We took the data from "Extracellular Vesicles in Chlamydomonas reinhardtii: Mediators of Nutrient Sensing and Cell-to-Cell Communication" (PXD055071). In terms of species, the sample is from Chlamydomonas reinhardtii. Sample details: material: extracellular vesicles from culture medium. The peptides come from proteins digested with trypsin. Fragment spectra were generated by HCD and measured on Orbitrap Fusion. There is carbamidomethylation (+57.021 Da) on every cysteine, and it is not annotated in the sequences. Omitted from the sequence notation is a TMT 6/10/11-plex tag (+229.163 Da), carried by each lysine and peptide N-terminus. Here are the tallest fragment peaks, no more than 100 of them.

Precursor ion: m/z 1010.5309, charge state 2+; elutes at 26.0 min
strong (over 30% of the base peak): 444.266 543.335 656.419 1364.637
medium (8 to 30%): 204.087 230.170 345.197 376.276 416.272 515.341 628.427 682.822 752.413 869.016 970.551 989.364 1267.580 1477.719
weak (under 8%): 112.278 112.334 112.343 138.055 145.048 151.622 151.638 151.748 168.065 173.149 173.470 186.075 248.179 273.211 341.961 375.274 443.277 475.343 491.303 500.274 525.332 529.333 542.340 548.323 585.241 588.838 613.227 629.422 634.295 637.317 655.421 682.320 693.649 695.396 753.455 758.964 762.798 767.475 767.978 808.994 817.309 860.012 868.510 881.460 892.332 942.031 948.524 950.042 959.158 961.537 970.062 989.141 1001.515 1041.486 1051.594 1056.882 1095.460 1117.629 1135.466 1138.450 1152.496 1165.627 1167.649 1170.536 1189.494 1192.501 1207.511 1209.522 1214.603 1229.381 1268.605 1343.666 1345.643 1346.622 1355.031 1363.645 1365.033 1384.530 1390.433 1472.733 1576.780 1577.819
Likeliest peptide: DVVLPPECEGFGDK
P(correct): 99%
Chemical formula: C84[13C]8H144N18[15N]2O28S
Calculated monoisotopic mass: 2019.0389 Da
Precursor error: +4.1 ppm
Intensity explained: 70%
Protein's organism: Chlamydomonas reinhardtii
Measured neutral mass: 2019.047 Da
Residues the ladder does not order: none
Annotation: whole tag at 230.170 | b1 at 345.197 | y1 at 376.276 | a2 at 416.272 | b2 at 444.266 | y2 at 491.303 | a3 at 515.341 | b3 at 543.335 | y3 at 548.323 | internal PPECE at 613.227 | a4 at 628.427 | y9++ at 634.295 | b4 at 656.419 | y10++ at 682.822 | y4 at 695.396 | y5 at 752.413 | y6 at 881.460 | prec-H2O++ at 1001.515 | y7 at 1041.486 | y8 at 1170.536 | y9 at 1267.580 | y10-H2O at 1346.622 | y10 at 1364.637 | b11 at 1472.733 | y11 at 1477.719 | y12 at 1576.780